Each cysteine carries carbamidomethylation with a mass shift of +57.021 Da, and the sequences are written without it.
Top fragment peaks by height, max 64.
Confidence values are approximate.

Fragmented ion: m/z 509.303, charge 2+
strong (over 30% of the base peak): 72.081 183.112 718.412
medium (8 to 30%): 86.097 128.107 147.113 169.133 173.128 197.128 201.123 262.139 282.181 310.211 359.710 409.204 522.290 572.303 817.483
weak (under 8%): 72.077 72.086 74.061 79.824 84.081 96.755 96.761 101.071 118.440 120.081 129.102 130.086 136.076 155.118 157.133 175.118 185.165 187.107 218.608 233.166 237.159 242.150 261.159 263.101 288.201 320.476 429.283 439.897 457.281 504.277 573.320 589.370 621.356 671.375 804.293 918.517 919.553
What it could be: {"VTVPVLFDK": "99%"}
Mods: none
Elemental formula: C49H80N10O13
Matched intensity: 88%
Bonds covered: 7 of 8
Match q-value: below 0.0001
Protein: GST C-terminal domain-containing protein (TRIADDRAFT_24899, B3RX23)
Residues: 128-136
Observed mass: 1016.591 Da
Order not shown by the fragments: V1-T2
Assigned peaks: 72.081 (imm V); 74.061 (imm T); 84.081 (imm K-NH3); 86.097 (imm L/I); 120.081 (imm F); 129.102 (y1-H2O); 130.086 (y1-NH3); 147.113 (y1); 169.133 (internal VP-CO); 173.128 (a2); 183.112 (b2-H2O); 197.128 (internal VP); 201.123 (b2); 233.166 (internal LF-CO); 261.159 (internal LF); 262.139 (y2); 263.101 (internal FD); 282.181 (b3-H2O); 310.211 (internal PVL); 359.710 (y6++); 409.204 (y3); 457.281 (internal PVLF); 504.277 (y4-H2O); 522.290 (y4); 572.303 (internal PVLFD); 621.356 (y5); 718.412 (y6); 817.483 (y7)

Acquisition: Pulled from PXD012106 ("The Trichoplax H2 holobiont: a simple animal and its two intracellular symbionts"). Sampled organism(s): Trichoplax sp. H2. Experimental condition: material: whole animals. The sample was digested using trypsin. Fragment spectra were generated by HCD and measured on Q Exactive.